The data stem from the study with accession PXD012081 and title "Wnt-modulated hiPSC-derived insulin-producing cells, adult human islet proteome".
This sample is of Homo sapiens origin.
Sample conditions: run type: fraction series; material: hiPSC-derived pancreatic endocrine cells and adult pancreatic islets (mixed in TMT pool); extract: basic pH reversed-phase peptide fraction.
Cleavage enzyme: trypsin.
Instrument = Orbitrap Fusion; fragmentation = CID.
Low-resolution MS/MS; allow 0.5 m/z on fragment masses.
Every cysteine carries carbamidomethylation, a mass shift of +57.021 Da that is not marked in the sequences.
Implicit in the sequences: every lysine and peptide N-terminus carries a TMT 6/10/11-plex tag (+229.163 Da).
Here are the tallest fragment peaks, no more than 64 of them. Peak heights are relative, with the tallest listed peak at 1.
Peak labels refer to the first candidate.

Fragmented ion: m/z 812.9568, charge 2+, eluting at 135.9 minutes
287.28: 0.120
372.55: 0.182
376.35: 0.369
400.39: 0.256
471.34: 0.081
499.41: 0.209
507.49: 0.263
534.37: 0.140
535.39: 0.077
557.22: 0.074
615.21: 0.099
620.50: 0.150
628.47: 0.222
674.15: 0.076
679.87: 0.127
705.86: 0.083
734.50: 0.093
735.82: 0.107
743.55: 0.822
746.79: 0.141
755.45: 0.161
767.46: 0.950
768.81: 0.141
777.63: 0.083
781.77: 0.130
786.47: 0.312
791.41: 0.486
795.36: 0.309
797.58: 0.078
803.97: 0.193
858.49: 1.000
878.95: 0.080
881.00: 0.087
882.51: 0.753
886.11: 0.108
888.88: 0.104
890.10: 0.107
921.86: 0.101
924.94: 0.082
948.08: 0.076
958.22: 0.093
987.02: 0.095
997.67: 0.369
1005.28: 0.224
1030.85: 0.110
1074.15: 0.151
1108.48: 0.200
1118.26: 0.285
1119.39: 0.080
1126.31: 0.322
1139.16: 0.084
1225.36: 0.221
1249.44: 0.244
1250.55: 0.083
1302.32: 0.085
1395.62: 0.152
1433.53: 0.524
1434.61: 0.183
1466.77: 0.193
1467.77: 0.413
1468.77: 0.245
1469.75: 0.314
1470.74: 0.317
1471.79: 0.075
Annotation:
ion	m/z
b6	858.49
y4	767.46
b5	743.55
y5	882.51
y1	376.35
y6	997.67
y7	1126.31
y2	507.49
b2	400.39
b4	628.47
b3	499.41
precursor-H2O++	803.97
y3	620.50
b1	287.28
a3	471.34
Candidate peptides:
#1 GLVEDDFLMK - 0.99
PTMs: only the fixed ones
Theoretical neutral mass: 1623.8948 Da
Error: +2.6 ppm
Share of listed intensity explained: 43%
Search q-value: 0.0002
Observed mass: 1623.899 Da